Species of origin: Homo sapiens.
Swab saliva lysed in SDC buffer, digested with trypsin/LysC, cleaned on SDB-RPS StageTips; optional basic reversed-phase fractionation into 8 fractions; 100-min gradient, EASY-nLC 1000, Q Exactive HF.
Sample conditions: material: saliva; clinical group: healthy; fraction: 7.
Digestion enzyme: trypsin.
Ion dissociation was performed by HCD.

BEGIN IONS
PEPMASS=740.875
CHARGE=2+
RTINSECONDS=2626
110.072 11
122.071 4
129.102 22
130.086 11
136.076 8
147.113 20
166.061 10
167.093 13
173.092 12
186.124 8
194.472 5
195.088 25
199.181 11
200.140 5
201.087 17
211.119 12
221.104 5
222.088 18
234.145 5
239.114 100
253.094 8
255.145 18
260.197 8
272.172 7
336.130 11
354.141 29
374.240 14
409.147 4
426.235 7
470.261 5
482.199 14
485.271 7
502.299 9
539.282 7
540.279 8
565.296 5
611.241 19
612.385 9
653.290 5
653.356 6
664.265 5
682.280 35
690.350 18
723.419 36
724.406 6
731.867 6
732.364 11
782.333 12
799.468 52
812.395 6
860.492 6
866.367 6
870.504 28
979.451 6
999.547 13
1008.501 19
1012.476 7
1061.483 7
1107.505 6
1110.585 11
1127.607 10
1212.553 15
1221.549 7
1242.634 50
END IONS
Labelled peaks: 147.113: y(1) +K, 260.197: y(2) +I, 374.240: y(3) +N, 502.299: y(4) +Q, 799.468: y(7) +PSL, 870.504: y(8) +A, 999.547: y(9) +E, 1127.607: y(10) +Q, 1242.634: y(11) +N(+0.98), 690.350: y(12)²⁺ +H, 239.114: b(2) +TH, 354.141: b(3) +N(+0.98), 482.199: b(4) +Q, 611.241: b(5) +E, 682.280: b(6) +A, 866.367: b(8) +PS, 979.451: b(9) +L, 1107.505: b(10) +Q, 1221.549: b(11) +N, 129.102: y(1)-H2O, 130.086: y(1)-NH3, 485.271: y(4)-NH3, 1110.585: y(10)-NH3, 221.104: b(2)-H2O, 336.130: b(3)-H2O, 664.265: b(6)-H2O, 211.119: a(2), 731.867: prec-H2O²⁺, 732.364: prec-NH3²⁺, 173.092: internal EA-CO, 201.087: internal EA, 253.094: internal HN(+0.98), 426.235: internal PSLQ, 540.279: internal PSLQN, 110.072: Imm-H
Proposed peptide: THN(+0.98)QEAPSLQNIK
Conf.: 0.99
Molecular formula: C62H101N19O23 | Calculated monoisotopic mass: 1479.7318 Da | From protein: Calcium-activated chloride channel regulator 4 (CLCA4, Q14CN2) | Position in protein: 254-266 | Neutral mass: 1479.735 Da | Residues whose order the peaks leave open: P7-S8